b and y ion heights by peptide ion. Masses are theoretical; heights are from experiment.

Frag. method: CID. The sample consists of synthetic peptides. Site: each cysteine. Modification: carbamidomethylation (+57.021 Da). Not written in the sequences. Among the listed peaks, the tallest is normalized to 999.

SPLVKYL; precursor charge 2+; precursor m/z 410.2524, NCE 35
* 132.102; 90 [y1]
* 185.092; 270 [b2]
* 295.165; 120 [y2]
* 298.176; 210 [b3]
* 318.210; 310 [y5(2+)]
* 344.705; 110 [b6(2+)]
* 366.736; 999 [y6(2+)]
* 397.245; 150 [b4]
* 423.260; 250 [y3]
* 522.329; 509 [y4]
* 525.340; 50 [b5]
* 635.413; 649 [y5]
* 688.403; 210 [b6]
* 732.465; 20 [y6]

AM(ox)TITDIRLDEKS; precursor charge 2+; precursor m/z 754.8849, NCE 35
* 219.080; 27 [b2]
* 234.145; 27 [y2]
* 320.127; 137 [b3]
* 363.187; 192 [y3]
* 430.745; 41 [y7(2+)]
* 433.212; 68 [b4]
* 478.214; 55 [y4]
* 488.259; 903 [y8(2+)]
* 516.281; 68 [b9(2+)]
* 534.259; 68 [b5]
* 538.783; 55 [y9(2+)]
* 591.298; 68 [y5]
* 595.325; 68 [y10(2+)]
* 638.316; 96 [b11(2+)]
* 645.849; 329 [y11(2+)]
* 649.286; 315 [b6]
* 702.364; 438 [b12(2+)]
* 719.366; 192 [y12(2+)]
* 747.400; 110 [y6]
* 762.370; 27 [b7]
* 860.484; 999 [y7]
* 918.471; 123 [b8]
* 975.511; 219 [y8]
* 1031.555; 82 [b9]
* 1076.558; 616 [y9]
* 1146.582; 821 [b10]
* 1189.642; 178 [y10]
* 1275.625; 424 [b11]
* 1290.690; 205 [y11]

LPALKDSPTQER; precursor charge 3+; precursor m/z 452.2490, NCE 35
* 175.119; 45 [y1]
* 211.144; 91 [b2]
* 315.664; 68 [y5(2+)]
* 416.693; 23 [y7(2+)]
* 432.220; 45 [y3]
* 480.741; 45 [y8(2+)]
* 533.268; 23 [y4]
* 537.283; 91 [y9(2+)]
* 572.801; 999 [y10(2+)]
* 590.814; 45 [b11(2+)]
* 621.328; 931 [y11(2+)]
* 630.321; 23 [y5]

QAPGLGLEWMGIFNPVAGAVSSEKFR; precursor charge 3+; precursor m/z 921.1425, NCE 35
* 322.187; 33 [y2]
* 450.282; 67 [y3]
* 624.341; 133 [y12(2+)]
* 637.367; 33 [b7]
* 666.357; 67 [y5]
* 681.362; 166 [y13(2+)]
* 753.389; 166 [y6]
* 754.896; 500 [y14(2+)]
* 766.409; 100 [b8]
* 811.438; 166 [y15(2+)]
* 839.949; 832 [y16(2+)]
* 852.457; 67 [y7]
* 905.469; 366 [y17(2+)]
* 952.489; 67 [b9]
* 980.516; 166 [y9]
* 998.509; 533 [y18(2+)]
* 1051.553; 166 [y10]
* 1063.030; 500 [y19(2+)]
* 1083.529; 100 [b10]
* 1119.572; 200 [y20(2+)]
* 1148.083; 832 [y21(2+)]
* 1150.621; 67 [y11]
* 1204.625; 67 [y22(2+)]
* 1247.674; 100 [y12]
* 1253.635; 67 [b12]
* 1281.662; 999 [y24(2+)]